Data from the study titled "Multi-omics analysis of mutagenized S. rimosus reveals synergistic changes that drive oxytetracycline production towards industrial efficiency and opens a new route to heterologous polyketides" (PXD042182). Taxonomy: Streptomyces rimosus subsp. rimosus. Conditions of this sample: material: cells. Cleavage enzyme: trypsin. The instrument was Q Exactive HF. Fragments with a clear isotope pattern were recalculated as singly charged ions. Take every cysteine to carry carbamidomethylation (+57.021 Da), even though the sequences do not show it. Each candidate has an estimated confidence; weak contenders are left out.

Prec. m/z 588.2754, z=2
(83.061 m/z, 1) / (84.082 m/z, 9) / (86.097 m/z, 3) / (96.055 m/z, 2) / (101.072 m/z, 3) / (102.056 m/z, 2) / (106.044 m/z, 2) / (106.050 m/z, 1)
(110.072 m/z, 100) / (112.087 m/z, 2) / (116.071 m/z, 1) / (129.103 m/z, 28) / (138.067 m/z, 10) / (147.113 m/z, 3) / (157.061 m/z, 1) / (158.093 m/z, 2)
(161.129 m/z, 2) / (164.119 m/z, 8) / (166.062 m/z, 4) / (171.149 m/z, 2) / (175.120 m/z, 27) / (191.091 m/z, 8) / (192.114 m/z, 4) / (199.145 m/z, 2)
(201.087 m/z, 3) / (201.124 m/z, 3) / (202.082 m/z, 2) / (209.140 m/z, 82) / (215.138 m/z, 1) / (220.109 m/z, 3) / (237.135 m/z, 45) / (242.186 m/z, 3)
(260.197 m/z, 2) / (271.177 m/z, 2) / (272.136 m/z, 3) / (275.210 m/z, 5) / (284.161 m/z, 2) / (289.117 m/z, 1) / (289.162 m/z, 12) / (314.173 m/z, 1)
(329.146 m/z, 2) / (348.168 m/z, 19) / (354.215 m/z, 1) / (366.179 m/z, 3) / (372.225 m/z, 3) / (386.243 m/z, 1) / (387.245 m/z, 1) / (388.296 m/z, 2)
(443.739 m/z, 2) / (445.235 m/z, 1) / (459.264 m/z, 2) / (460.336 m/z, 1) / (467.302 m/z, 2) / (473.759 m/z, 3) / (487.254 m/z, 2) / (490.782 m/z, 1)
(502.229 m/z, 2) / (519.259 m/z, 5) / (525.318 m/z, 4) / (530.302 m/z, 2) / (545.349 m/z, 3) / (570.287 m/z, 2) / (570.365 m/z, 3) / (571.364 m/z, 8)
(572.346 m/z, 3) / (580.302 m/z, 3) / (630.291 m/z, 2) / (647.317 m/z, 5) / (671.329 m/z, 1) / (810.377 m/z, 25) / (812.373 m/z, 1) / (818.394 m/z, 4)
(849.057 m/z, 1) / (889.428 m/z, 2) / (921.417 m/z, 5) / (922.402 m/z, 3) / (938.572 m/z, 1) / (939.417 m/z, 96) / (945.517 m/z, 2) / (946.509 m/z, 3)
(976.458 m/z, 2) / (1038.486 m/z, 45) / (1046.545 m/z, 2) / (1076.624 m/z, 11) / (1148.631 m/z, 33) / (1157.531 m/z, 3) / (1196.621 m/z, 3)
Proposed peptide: HVEYQTENR
Certainty: almost certain, 99%
Mods: none
Elemental formula: C49H74N16O18
Mass error: -0.4 ppm
Share of listed intensity explained: 67%
Bonds covered: 7 of 8
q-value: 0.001
From protein: Elongation factor Tu (tuf2, A0ABY3Z539)
Location: 69-77
Species: Streptomyces rimosus
Peptide ends: one end was not made by the enzyme
Order not shown by the fragments: T6-E7
Matched peaks: 175.12 is y_1 | 289.16 is y_2 | 519.26 is y_4 | 647.32 is y_5 | 810.38 is y_6 | 939.42 is y_7 | 1038.49 is y_8 | 237.14 is b_2 | 366.18 is b_3 | 158.09 is y_1-NH3 | 272.14 is y_2-NH3 | 502.23 is y_4-NH3 | 630.29 is y_5-NH3 | 921.42 is y_7-H2O | 922.40 is y_7-NH3 | 348.17 is b_3-H2O | 209.14 is a_2 | 101.07 is imm. Q | 102.06 is imm. E | 110.07 is imm. H | 112.09 is imm. R-NH3